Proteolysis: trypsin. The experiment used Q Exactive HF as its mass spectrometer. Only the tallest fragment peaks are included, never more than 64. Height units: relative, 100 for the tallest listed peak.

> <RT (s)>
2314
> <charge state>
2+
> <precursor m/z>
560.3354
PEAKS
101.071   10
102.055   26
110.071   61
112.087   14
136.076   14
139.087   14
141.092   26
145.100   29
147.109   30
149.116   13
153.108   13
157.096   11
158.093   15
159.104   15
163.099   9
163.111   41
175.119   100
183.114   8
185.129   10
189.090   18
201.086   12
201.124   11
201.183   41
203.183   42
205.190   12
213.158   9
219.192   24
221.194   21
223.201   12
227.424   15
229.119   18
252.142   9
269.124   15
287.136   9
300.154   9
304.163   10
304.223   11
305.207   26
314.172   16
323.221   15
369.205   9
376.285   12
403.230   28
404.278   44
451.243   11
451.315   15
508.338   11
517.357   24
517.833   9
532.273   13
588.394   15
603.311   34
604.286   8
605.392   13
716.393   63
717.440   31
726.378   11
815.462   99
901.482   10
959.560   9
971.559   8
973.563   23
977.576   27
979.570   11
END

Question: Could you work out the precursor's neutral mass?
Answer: Computed: 1118.656 Da. Method: (m/z − 1.00728) × 2.

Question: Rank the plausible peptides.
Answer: {"[iTRAQ8plex]-VLAEVER": "99%"}

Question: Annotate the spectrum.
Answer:
m/z 102.055: Imm-E
m/z 112.087: Imm-R-NH3
m/z 158.093: y1-NH3
m/z 175.119: y1
m/z 287.136: y2-NH3
m/z 300.154: internal AEV
m/z 304.163: y2
m/z 314.172: internal LAE
m/z 376.285: a1
m/z 403.230: y3
m/z 404.278: b1
m/z 517.357: b2
m/z 532.273: y4
m/z 588.394: b3
m/z 603.311: y5
m/z 716.393: y6
m/z 717.440: b4